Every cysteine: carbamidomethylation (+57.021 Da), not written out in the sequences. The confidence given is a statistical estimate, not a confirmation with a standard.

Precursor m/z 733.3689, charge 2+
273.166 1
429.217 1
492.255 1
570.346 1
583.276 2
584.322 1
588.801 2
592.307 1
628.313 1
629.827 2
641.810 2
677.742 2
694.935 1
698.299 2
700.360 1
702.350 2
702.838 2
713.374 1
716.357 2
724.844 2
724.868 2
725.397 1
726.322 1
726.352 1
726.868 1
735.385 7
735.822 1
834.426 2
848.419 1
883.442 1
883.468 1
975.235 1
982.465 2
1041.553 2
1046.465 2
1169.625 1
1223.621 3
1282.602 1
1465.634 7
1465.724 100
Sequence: ALGELRQDGTYDK
Chance of being right: 90%
Modified residues: none; Formula: C62H100N18O23; Theoretical neutral mass: 1464.7209 Da; Error: +1.6 ppm; Backbone bonds with an ion: 3 of 12; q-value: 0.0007; Protein match: Lysine/arginine/ornithine-binding periplasmic protein (argT, P09551); Organism: Escherichia coli; Observed mass: 1464.723 Da
Ion assignments: 982.465 is y8, 583.276 is y5, 698.299 is y6, 883.468 is b8

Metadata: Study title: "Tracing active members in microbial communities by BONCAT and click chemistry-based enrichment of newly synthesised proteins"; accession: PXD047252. Species listed for the study: Saccharomyces cerevisiae and Escherichia coli str. K-12 substr. W3110. Recorded for this sample: extract: newly synthesised protein eluate (amino acid-blocked streptavidin beads). Digestion enzyme: trypsin. Acquisition was done on Bruker Daltonics timsTOF series.